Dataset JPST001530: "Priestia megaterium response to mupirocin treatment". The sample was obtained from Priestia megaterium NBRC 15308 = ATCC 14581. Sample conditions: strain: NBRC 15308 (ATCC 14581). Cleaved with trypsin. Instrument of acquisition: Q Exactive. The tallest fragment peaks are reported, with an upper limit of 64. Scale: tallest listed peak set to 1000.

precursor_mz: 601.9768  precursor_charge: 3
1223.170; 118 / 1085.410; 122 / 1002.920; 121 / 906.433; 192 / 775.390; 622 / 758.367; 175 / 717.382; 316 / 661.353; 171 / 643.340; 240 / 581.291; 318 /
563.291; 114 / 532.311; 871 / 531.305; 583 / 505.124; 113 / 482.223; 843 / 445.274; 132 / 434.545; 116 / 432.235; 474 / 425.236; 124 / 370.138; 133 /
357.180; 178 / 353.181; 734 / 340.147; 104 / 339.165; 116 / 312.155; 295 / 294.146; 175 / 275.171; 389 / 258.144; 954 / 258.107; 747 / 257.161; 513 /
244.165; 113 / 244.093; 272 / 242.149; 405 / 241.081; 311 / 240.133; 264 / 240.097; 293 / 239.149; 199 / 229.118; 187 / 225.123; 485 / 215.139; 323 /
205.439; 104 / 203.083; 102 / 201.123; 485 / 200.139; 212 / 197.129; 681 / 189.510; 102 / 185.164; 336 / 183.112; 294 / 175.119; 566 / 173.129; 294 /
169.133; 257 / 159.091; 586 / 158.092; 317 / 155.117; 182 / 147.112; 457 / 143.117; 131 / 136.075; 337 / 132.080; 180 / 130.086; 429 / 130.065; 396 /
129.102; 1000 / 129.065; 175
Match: ELQEVVSLMNESGIQK (fairly high, 95%)
Explained intensity: 45%
Precursor neutral mass: 1802.909 Da
Order not shown by the fragments: E1-Q3, E4-L8, G13-I14
What each peak is: 129.102 y1-H2O, 258.144 y2-NH3, 532.311 y5, 482.223 b4-H2O, 353.181 b3-H2O, 775.390 y7, 257.161 y2-H2O, 225.123 b2-H2O, 147.112 y1, 130.086 y1-NH3, 275.171 y2, 215.139 a2, 581.291 b5-H2O, 717.382 y13++, 643.340 y6-H2O, 906.433 y8, 758.367 y7-NH3, 661.353 y6, 445.274 y4